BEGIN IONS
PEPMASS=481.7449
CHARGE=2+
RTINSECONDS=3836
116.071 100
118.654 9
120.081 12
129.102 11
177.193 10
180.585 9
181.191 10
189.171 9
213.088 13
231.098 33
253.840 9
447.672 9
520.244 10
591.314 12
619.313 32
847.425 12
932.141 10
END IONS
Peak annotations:
y1	116.071
imm F	120.081
y2-H2O	213.088
y2	231.098
b4	520.244
a5	591.314
b5	619.313
b7	847.425
Putative peptide: KFDEVIDP (near certain)
Formula: C44H67N9O15; Monoisotopic mass: 961.4757 Da; Mass error: -0.4 ppm; Cleavages seen: 4 of 7; Precursor neutral mass: 961.475 Da

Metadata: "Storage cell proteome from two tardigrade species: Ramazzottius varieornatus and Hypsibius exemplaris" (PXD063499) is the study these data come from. The study covers Ramazzottius varieornatus and Hypsibius exemplaris. Sample details: material: storage cells; treatment: starved 48 h. Digested with trypsin. Mass spectrometer Orbitrap Exploris 480, fragmentation HCD.